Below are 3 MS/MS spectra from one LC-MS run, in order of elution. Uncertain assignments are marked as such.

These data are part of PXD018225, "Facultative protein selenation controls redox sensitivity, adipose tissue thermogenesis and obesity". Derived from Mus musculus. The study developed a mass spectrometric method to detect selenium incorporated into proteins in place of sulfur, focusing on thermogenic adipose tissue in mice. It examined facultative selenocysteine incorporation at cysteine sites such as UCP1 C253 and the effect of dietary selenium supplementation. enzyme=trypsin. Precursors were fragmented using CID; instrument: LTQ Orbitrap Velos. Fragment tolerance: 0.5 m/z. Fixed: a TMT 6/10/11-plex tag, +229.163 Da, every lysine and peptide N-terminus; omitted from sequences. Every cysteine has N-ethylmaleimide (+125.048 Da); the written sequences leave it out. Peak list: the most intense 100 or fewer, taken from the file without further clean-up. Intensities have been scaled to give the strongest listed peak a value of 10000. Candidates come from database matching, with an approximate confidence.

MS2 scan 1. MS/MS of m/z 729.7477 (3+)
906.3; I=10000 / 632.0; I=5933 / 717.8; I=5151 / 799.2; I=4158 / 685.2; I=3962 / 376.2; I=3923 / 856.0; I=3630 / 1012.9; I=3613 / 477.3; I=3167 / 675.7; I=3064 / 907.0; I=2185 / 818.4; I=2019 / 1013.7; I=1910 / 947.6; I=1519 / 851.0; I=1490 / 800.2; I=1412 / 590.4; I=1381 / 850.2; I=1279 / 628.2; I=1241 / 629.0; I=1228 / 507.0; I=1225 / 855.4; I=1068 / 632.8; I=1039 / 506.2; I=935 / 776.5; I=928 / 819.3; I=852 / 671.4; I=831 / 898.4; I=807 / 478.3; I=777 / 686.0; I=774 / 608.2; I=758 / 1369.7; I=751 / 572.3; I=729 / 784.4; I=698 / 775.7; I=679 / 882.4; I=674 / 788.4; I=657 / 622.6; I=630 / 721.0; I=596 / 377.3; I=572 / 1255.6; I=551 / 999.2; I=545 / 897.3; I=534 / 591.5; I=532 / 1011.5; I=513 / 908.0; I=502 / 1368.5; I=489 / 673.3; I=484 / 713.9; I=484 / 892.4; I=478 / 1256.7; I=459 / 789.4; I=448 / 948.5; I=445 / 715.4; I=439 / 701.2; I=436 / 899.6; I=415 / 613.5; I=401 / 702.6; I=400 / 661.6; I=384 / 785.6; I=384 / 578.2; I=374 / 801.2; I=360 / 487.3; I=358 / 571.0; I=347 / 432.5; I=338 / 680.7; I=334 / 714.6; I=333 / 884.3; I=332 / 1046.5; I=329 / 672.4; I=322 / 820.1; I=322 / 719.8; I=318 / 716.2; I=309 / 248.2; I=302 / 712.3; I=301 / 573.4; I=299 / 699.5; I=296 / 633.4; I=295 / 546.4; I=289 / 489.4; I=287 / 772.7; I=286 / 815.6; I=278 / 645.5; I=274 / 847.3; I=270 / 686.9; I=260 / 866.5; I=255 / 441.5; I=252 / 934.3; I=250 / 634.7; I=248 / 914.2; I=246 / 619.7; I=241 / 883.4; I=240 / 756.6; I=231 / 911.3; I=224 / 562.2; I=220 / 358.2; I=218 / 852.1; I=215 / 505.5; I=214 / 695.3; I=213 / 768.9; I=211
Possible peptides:
#1 VVNEINIEDLCLTK as its M+1 isotope | 0.85
Modified residues: only the fixed ones; Formula: C91[13C]8H166N20[15N]2O30S; Calculated monoisotopic mass: 2185.2070 Da; Intensity explained: 43%; Bond coverage: 10 of 13; Residues whose order the peaks leave open: V1-E4
Ions assigned: 376.2: y1; 477.3: y2; 590.4: y3; 818.4: y4; 1046.5: y6; 671.4: b4; 784.4: b5; 898.4: b6; 1011.5: b7; 506.2: b7++; 1255.6: b9; 628.2: b9++; 685.2: b10++; 799.2: b11++; 855.4: b12++; 906.3: b13++; 675.7: b10-H2O++; 377.3: y1 M+1; 478.3: y2 M+1; 591.5: y3 M+1; 672.4: b4 M+1; 785.6: b5 M+1; 819.3: y4 M+1; 899.6: b6 M+1; 1256.7: b9 M+1

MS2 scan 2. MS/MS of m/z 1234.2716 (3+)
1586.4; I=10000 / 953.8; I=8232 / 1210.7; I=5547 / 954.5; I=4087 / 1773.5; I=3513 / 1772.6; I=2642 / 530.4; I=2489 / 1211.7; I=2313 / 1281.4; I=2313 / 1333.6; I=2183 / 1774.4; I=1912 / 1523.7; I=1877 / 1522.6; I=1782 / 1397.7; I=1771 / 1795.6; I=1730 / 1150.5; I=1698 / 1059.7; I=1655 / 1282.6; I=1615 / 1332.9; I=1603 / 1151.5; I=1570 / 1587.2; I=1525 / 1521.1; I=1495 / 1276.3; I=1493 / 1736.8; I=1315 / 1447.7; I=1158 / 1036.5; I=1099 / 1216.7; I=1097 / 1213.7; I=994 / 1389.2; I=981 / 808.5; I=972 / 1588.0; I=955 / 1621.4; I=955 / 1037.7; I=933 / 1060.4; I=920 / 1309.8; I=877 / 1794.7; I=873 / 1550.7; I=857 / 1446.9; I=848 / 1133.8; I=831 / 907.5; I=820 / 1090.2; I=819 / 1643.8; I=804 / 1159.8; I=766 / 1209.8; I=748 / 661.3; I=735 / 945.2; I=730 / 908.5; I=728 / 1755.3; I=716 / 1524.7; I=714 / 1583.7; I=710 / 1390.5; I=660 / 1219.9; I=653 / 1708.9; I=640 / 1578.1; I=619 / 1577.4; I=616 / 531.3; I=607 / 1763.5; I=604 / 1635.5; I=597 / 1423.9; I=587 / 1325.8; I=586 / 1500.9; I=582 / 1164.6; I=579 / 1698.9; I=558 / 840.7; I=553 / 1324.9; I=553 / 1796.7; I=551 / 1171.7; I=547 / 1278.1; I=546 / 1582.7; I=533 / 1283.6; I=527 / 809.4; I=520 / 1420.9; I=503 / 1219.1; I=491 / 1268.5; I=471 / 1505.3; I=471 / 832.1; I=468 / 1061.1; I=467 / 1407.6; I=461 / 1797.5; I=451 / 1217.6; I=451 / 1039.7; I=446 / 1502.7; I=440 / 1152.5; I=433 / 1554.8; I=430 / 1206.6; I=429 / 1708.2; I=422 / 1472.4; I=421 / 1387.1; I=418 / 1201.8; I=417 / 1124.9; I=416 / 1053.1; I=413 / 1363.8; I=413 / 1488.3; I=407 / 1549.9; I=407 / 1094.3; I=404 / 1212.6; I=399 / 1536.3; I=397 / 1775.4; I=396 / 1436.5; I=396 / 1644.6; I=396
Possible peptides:
#1 GGADMFVENMPGFPDN(deam)IRPSSSGGYWVAAATIR | 0.55
#2 GGADMFVEN(deam)MPGFPDNIRPSSSGGYWVAAATIR | 0.20
Positional isomers that this scan does not fully resolve.
Ions assigned (first sequence): 1164.6: y11; 1522.6: y15; 953.8: y18++; 1059.7: y20++; 1133.8: y21++; 1210.7: y23++; 1276.3: y24++; 1333.6: y25++; 1397.7: y26++; 1446.9: y27++; 1521.1: y28++; 1586.4: y29++; 1643.8: y30++; 530.4: b4; 661.3: b5; 808.5: b6; 907.5: b7; 1036.5: b8; 1150.5: b9; 1281.4: b10; 1582.7: b13; 1794.7: b15; 1550.7: b27++; 1621.4: b29++; 1216.7: b21-H2O++; 1090.2: b18++ or y30-H2O+++; 809.4: b6 M+1; 1282.6: b10 M+1; 1523.7: y15 M+1

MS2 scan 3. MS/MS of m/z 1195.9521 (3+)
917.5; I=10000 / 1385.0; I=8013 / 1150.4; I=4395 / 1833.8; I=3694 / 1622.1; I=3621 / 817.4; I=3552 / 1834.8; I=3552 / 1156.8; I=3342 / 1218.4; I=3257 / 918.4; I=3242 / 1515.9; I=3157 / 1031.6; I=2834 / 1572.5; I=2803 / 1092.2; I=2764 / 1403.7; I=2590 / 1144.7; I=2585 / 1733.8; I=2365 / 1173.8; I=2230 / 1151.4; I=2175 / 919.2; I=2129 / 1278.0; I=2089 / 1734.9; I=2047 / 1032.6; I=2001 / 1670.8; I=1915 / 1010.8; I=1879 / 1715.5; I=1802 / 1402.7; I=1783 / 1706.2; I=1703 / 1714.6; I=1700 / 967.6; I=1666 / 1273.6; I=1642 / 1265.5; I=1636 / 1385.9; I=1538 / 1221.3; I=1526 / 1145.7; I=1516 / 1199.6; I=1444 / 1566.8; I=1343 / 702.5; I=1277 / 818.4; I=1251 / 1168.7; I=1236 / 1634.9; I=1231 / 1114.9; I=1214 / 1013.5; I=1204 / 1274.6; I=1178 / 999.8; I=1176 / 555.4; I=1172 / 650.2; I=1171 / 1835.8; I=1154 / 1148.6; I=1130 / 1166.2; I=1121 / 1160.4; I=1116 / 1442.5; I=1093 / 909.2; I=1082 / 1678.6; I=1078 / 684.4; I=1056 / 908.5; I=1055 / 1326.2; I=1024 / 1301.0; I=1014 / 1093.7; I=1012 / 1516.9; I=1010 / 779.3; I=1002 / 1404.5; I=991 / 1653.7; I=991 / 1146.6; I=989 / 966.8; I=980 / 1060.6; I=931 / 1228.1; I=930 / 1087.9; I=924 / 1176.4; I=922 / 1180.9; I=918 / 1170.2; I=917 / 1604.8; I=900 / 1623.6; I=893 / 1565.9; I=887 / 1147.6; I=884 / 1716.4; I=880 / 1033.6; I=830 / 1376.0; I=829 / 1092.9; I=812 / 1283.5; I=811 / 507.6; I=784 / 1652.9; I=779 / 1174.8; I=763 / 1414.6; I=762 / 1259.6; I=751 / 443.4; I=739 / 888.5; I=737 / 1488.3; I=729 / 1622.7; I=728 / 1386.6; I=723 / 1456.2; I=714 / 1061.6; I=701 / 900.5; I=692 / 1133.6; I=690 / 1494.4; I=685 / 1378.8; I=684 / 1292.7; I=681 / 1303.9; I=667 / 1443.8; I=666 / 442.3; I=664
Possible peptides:
#1 IVLFDTLLEEYSVPNKDNQEESGMEAR as its M+1 isotope | 0.99
Modified residues: only the fixed ones; Formula: C151[13C]8H252N36[15N]2O53S; Calculated monoisotopic mass: 3583.8122 Da; Intensity explained: 60%; Bond coverage: 18 of 26; Residues whose order the peaks leave open: T6-L7, P14-N15, N18-E20, S22-E25, A26-R27
Ions assigned: 650.2: y6; 779.3: y7; 1150.4: y10; 1265.5: y11; 1622.7: y12; 1833.8: y14; 917.5: y14++; 966.8: y15++; 1092.2: y17++; 1156.8: y18++; 1221.3: y19++; 1385.0: y22++; 1442.5: y23++; 1515.9: y24++; 1572.5: y25++; 1622.1: y26++; 442.3: b2; 555.4: b3; 702.5: b4; 817.4: b5; 1031.6: b7; 1144.7: b8; 1273.6: b9; 1402.7: b10; 1565.9: b11; 1652.9: b12; 1218.4: b17++; 1403.7: b20++; 1670.8: b25++; 684.4: b4-H2O; 900.5: b6-H2O; 1013.5: b7-H2O; 1634.9: b12-H2O; 908.5: y14-H2O++ or y8; 1010.8: y16++ or y24+++; 818.4: b5 M+1; 1032.6: b7 M+1; 1145.7: b8 M+1; 1151.4: y10 M+1; 1274.6: b9 M+1; 1623.6: y12 M+1; 1653.7: b12 M+1; 1834.8: y14 M+1